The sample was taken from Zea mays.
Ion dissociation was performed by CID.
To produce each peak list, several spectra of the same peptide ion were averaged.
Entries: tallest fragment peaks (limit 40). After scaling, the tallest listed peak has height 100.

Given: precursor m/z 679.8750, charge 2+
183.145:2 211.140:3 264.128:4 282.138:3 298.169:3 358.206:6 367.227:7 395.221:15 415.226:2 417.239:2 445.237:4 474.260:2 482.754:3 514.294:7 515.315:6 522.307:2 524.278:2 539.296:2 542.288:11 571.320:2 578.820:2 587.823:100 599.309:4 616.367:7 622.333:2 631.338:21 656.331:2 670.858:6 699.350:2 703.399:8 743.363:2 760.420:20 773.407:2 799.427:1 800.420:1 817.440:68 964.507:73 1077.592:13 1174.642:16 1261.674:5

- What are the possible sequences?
  1. PSPIFGGSTGGLLR (confident)

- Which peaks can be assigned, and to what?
  515.315 -> y5; 616.367 -> y6; 703.399 -> y7; 760.420 -> y8; 817.440 -> y9; 964.507 -> y10; 482.754 -> y10(2+); 1077.592 -> y11; 539.296 -> y11(2+); 1174.642 -> y12; 587.823 -> y12(2+); 1261.674 -> y13; 631.338 -> y13(2+); 282.138 -> b3; 395.221 -> b4; 542.288 -> b5; 599.309 -> b6; 656.331 -> b7; 743.363 -> b8; 799.427 -> y9-H2O; 800.420 -> y9-NH3; 578.820 -> y12-H2O(2+); 622.333 -> y13-H2O(2+); 264.128 -> b3-H2O; 524.278 -> b5-H2O; 367.227 -> a4; 514.294 -> a5; 571.320 -> a6; 670.858 -> precursor-H2O(2+); 183.145 -> internal PI-CO; 211.140 -> internal PI; 298.169 -> internal SPI; 358.206 -> internal PIF; 415.226 -> internal PIFG; 445.237 -> internal SPIF

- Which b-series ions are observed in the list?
  b3, b4, b5, b6, b7 and b8.